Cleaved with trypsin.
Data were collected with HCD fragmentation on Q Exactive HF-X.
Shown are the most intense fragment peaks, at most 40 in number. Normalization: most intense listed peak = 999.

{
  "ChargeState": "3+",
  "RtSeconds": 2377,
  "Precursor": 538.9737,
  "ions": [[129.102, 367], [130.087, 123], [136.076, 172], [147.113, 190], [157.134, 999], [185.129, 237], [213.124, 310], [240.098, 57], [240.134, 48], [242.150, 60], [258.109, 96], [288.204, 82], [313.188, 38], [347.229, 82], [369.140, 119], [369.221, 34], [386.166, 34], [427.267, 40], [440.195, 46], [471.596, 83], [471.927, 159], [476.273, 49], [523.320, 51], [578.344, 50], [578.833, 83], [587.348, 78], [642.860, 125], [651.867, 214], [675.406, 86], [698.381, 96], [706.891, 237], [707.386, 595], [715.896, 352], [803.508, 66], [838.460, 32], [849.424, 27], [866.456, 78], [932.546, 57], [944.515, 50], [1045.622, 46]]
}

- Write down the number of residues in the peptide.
  Residues: 14.

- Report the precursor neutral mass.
  From (m/z − 1.00728) × 3 we get 1613.899 Da.

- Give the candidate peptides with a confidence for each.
  ALQEQLEKAKESLK
Assignment confidence: high, 99%

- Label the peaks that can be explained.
  129.10: y1-H2O, 130.09: y1-NH3, 147.11: y1, 157.13: a2, 185.13: b2, 240.10: int QE-H2O, 242.15: int LQ, 258.11: int QE, 313.19: b3, 347.23: y3, 386.17: int QEQ, 476.27: y4, 523.32: y9++, 578.34: y10-H2O++, 578.83: y10-NH3++, 587.35: y10++, 642.86: y11-H2O++, 651.87: y11++, 675.41: y6, 706.89: y12-H2O++, 707.39: y12-NH3++, 715.90: y12++, 803.51: y7, 932.55: y8, 1045.62: y9

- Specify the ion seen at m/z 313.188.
  mz=313.188; ion=b3; description=the first 3 residues (ALQ), charge 1+

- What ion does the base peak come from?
  Ion a2 is the peak at m/z 157.134: the first 2 residues (AL), charge 1+, minus CO.

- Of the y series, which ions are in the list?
  y1, y3, y4, y6, y7, y8, y9, y10, y11 and y12.